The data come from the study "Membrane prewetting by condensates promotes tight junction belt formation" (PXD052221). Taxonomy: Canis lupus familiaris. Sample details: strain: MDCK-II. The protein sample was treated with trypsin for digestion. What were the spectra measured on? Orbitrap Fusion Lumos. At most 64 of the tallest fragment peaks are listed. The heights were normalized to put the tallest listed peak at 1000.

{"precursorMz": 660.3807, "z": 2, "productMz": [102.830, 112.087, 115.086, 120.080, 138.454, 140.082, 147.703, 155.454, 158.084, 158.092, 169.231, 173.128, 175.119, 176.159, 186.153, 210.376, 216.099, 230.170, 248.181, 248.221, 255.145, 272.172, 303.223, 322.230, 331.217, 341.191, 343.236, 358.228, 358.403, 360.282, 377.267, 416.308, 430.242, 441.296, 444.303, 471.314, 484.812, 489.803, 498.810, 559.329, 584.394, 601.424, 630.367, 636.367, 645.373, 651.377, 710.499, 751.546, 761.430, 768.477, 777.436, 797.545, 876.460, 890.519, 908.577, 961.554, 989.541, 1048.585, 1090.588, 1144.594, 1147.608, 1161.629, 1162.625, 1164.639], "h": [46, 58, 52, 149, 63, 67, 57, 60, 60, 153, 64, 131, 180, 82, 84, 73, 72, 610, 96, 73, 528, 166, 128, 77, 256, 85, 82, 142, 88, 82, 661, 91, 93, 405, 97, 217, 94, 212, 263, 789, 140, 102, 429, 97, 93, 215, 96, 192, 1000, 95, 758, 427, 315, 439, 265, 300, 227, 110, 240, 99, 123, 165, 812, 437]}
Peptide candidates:
1) [TMT6plex]-TLDAFLASPR [99%]
Theoretical neutral mass: 1318.7448 Da; Precursor error: +1.6 ppm; Cleavages seen: 9 of 9; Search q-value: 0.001; Observed mass: 1318.747 Da
Ion assignments: 761.430 y7, 559.329 b3, 777.436 b5, 230.170 whole tag, 255.145 y2-NH3, 890.519 b6, 630.367 b4, 876.460 y8, 961.554 b7, 331.217 b1, 989.541 y9, 651.377 parent-H2O(2+), 175.119 y1, 272.172 y2, 158.092 y1-NH3, 120.080 F immonium, 303.223 a1, 1048.585 b8, 444.303 b2, 430.242 y4, 416.308 a2, 341.191 y3-H2O, 112.087 R-NH3 immonium